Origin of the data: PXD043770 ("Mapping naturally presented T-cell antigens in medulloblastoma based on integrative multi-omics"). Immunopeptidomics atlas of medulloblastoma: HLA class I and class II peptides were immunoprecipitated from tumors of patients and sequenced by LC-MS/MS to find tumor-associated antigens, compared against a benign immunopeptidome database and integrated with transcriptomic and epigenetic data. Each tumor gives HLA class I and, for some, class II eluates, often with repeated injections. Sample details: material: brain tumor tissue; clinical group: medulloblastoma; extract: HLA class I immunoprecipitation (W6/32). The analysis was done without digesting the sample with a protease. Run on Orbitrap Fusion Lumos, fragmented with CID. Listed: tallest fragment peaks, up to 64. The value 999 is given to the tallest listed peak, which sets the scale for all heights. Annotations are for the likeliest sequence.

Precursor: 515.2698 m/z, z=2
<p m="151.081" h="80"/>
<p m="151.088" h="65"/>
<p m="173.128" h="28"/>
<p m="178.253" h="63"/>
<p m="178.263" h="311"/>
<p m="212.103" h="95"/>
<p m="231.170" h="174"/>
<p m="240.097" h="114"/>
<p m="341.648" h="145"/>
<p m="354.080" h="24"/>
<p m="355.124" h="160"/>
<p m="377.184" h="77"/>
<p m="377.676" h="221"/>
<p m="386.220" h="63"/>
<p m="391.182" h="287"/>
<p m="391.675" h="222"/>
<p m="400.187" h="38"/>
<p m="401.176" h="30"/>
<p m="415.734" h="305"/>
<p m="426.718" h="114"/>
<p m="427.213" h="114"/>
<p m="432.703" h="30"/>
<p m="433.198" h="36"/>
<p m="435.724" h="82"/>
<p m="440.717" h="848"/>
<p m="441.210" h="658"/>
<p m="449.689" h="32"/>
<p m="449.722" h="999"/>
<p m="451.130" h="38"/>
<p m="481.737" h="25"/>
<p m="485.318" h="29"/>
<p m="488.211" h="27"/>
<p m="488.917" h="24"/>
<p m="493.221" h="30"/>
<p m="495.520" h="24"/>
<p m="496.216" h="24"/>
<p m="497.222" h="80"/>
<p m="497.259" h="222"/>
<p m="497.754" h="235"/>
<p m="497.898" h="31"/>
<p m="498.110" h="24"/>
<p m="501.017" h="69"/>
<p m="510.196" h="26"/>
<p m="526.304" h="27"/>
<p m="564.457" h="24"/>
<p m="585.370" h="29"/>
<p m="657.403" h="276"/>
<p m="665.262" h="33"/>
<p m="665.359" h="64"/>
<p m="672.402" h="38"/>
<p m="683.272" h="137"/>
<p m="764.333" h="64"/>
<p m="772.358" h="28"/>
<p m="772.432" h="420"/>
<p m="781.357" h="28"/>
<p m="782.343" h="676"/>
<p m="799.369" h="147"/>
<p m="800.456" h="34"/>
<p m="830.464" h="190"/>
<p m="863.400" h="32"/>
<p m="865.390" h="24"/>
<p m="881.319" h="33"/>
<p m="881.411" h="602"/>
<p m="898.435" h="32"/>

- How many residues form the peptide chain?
  9 residues in total.

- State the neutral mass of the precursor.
  Neutral mass = 2 × (m/z − 1.00728) = 1028.525 Da.

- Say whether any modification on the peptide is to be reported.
  No, there is none to report.

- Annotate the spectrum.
  y(2) 231.170 | y(6) 657.403 | y(7) 772.432 | b(7) 799.369 | b(7)(2+) 400.187 | b(8) 898.435 | b(8)(2+) 449.722 | b(2)-H2O 240.097 | b(3)-H2O 355.124 | b(6)-NH3 683.272 | b(6)-H2O(2+) 341.648 | b(7)-H2O 781.357 | b(7)-NH3 782.343 | b(7)-H2O(2+) 391.182 | b(7)-NH3(2+) 391.675 | b(8)-NH3 881.411 | b(8)-H2O(2+) 440.717 | b(8)-NH3(2+) 441.210

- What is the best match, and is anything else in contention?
  QEDGNRVVI [near certain]

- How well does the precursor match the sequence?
  The calculated m/z is 515.2698, so the error is 0.0 ppm.

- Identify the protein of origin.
  Gamma-secretase-activating protein (GSAP, A4D1B5), residues 186 to 194.

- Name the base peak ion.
  m/z 449.722, ion b(8)(2+), the first 8 residues (QEDGNRVV), charge 2+.

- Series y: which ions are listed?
  y2, y6 and y7.